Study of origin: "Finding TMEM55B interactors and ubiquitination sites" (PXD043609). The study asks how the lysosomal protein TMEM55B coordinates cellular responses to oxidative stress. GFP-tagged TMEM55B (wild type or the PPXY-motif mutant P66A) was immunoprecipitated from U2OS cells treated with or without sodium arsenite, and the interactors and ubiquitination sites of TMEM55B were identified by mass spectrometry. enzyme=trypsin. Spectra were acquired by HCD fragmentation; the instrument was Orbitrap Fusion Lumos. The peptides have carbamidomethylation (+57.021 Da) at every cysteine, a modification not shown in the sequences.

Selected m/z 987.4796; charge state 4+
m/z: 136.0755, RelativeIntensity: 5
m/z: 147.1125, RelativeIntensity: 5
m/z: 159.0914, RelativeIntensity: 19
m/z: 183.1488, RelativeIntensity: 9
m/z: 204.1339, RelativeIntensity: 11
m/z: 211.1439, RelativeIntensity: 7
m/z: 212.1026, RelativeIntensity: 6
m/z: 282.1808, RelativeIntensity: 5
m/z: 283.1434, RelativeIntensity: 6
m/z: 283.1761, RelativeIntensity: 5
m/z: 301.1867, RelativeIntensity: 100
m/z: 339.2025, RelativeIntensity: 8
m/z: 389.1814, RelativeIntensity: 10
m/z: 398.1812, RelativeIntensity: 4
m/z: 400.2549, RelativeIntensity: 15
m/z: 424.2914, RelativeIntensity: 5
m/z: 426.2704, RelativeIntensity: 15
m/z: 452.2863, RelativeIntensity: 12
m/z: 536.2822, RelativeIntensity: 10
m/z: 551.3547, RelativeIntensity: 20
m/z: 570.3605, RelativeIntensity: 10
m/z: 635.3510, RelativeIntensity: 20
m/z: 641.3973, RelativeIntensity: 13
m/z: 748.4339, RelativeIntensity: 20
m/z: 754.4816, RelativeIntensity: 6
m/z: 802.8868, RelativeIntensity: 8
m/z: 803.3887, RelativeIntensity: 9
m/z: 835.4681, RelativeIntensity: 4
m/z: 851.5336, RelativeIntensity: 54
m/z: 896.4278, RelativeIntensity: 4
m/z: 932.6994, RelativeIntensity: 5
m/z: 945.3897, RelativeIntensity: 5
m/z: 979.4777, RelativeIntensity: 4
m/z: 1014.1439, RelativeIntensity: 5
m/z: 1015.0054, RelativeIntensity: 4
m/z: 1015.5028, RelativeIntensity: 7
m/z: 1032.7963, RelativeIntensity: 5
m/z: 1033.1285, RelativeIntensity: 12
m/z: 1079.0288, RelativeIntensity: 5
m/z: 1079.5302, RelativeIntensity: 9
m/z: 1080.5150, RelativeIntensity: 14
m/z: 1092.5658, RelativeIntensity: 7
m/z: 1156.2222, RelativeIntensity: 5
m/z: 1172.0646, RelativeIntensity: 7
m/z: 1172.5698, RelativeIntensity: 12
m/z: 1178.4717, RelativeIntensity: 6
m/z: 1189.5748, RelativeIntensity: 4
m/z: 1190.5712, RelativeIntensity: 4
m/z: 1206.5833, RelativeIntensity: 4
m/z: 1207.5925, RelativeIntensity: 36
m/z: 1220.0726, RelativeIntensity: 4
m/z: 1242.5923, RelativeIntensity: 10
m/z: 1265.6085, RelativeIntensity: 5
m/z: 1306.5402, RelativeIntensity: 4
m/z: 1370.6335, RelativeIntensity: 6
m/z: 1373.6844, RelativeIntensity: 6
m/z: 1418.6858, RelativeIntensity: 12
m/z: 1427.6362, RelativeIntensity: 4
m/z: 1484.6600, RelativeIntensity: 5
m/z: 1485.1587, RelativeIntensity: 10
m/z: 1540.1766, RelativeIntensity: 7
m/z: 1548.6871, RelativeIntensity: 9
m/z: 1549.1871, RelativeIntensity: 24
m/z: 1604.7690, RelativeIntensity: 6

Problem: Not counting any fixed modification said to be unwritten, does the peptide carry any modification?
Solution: The answer is no.

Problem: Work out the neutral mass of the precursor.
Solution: In daltons, 3945.889, from (m/z − 1.00728) × 4.

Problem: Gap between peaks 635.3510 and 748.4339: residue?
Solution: Measured gap 113.0829 versus residue mass 113.0841: a match to leucine or isoleucine (L/I).

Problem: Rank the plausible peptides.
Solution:
1) GDILHVISQEDPNWWQAYREGDEDNQPLAGLVPGK (prob. 99%)

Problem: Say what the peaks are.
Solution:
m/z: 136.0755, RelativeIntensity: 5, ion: Y immonium
m/z: 147.1125, RelativeIntensity: 5, ion: y1
m/z: 159.0914, RelativeIntensity: 19, ion: W immonium
m/z: 183.1488, RelativeIntensity: 9, ion: internal-PL-CO
m/z: 204.1339, RelativeIntensity: 11, ion: y2
m/z: 211.1439, RelativeIntensity: 7, ion: internal-PL
m/z: 212.1026, RelativeIntensity: 6, ion: internal-PN
m/z: 282.1808, RelativeIntensity: 5, ion: internal-PLA
m/z: 283.1434, RelativeIntensity: 6, ion: unknown
m/z: 283.1761, RelativeIntensity: 5, ion: y3-H2O
m/z: 301.1867, RelativeIntensity: 100, ion: y3
m/z: 339.2025, RelativeIntensity: 8, ion: internal-QPL
m/z: 389.1814, RelativeIntensity: 10, ion: unknown
m/z: 398.1812, RelativeIntensity: 4, ion: internal-PNW
m/z: 400.2549, RelativeIntensity: 15, ion: y4
m/z: 424.2914, RelativeIntensity: 5, ion: unknown
m/z: 426.2704, RelativeIntensity: 15, ion: y9^2
m/z: 452.2863, RelativeIntensity: 12, ion: internal-PLAGL
m/z: 536.2822, RelativeIntensity: 10, ion: b5
m/z: 551.3547, RelativeIntensity: 20, ion: internal-PLAGLV
m/z: 570.3605, RelativeIntensity: 10, ion: y6
m/z: 635.3510, RelativeIntensity: 20, ion: b6
m/z: 641.3973, RelativeIntensity: 13, ion: y7
m/z: 748.4339, RelativeIntensity: 20, ion: b7
m/z: 754.4816, RelativeIntensity: 6, ion: y8
m/z: 802.8868, RelativeIntensity: 8, ion: b14^2
m/z: 803.3887, RelativeIntensity: 9, ion: b14^2 iso1
m/z: 835.4681, RelativeIntensity: 4, ion: b8
m/z: 851.5336, RelativeIntensity: 54, ion: y9
m/z: 896.4278, RelativeIntensity: 4, ion: unknown
m/z: 932.6994, RelativeIntensity: 5, ion: unknown
m/z: 945.3897, RelativeIntensity: 5, ion: unknown
m/z: 979.4777, RelativeIntensity: 4, ion: y18^2
m/z: 1014.1439, RelativeIntensity: 5, ion: unknown
m/z: 1015.0054, RelativeIntensity: 4, ion: y19^2
m/z: 1015.5028, RelativeIntensity: 7, ion: y19^2 iso1
m/z: 1032.7963, RelativeIntensity: 5, ion: b26^3
m/z: 1033.1285, RelativeIntensity: 12, ion: b26^3 iso1
m/z: 1079.0288, RelativeIntensity: 5, ion: y20^2
m/z: 1079.5302, RelativeIntensity: 9, ion: y20^2 iso1
m/z: 1080.5150, RelativeIntensity: 14, ion: unknown
m/z: 1092.5658, RelativeIntensity: 7, ion: b10
m/z: 1156.2222, RelativeIntensity: 5, ion: unknown
m/z: 1172.0646, RelativeIntensity: 7, ion: y21^2
m/z: 1172.5698, RelativeIntensity: 12, ion: y21^2 iso1
m/z: 1178.4717, RelativeIntensity: 6, ion: unknown
m/z: 1189.5748, RelativeIntensity: 4, ion: b11-H2O
m/z: 1190.5712, RelativeIntensity: 4, ion: b11-NH3
m/z: 1206.5833, RelativeIntensity: 4, ion: unknown
m/z: 1207.5925, RelativeIntensity: 36, ion: b11
m/z: 1220.0726, RelativeIntensity: 4, ion: unknown
m/z: 1242.5923, RelativeIntensity: 10, ion: unknown
m/z: 1265.6085, RelativeIntensity: 5, ion: unknown
m/z: 1306.5402, RelativeIntensity: 4, ion: unknown
m/z: 1370.6335, RelativeIntensity: 6, ion: unknown
m/z: 1373.6844, RelativeIntensity: 6, ion: unknown
m/z: 1418.6858, RelativeIntensity: 12, ion: b13
m/z: 1427.6362, RelativeIntensity: 4, ion: b24^2
m/z: 1484.6600, RelativeIntensity: 5, ion: b25^2
m/z: 1485.1587, RelativeIntensity: 10, ion: b25^2 iso1
m/z: 1540.1766, RelativeIntensity: 7, ion: b26-NH3^2
m/z: 1548.6871, RelativeIntensity: 9, ion: b26^2
m/z: 1549.1871, RelativeIntensity: 24, ion: b26^2 iso1
m/z: 1604.7690, RelativeIntensity: 6, ion: b14